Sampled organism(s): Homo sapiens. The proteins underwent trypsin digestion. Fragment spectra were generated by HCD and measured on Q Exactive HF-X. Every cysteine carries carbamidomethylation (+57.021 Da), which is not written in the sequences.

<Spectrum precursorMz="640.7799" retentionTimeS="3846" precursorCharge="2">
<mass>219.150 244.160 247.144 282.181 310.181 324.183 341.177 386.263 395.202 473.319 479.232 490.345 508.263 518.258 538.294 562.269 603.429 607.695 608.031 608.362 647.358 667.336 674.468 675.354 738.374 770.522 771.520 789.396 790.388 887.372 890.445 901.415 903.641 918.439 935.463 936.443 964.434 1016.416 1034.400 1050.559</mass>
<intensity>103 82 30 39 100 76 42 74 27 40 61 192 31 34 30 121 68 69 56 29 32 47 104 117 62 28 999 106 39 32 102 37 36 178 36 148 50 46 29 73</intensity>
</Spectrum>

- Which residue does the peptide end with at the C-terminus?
  Arginine, symbol R.

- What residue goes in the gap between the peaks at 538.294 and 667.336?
  Observed 129.042, residue mass 129.043, matched to glutamate (E).

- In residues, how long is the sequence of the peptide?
  The peptide has 10 residues.

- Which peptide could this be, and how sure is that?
  FVS(ph)EAELDER(+6) (firm)

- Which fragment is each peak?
  219.150 (a2) | 247.144 (b2) | 310.181 (y2) | 518.258 (y9-98^2) | 538.294 (y4) | 667.336 (y5) | 738.374 (y6) | 936.443 (y8-98)

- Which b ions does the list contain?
  b2.

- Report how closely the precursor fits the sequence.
  Computed m/z 640.7787, giving +1.8 ppm error.

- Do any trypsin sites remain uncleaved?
  The peptide contains none.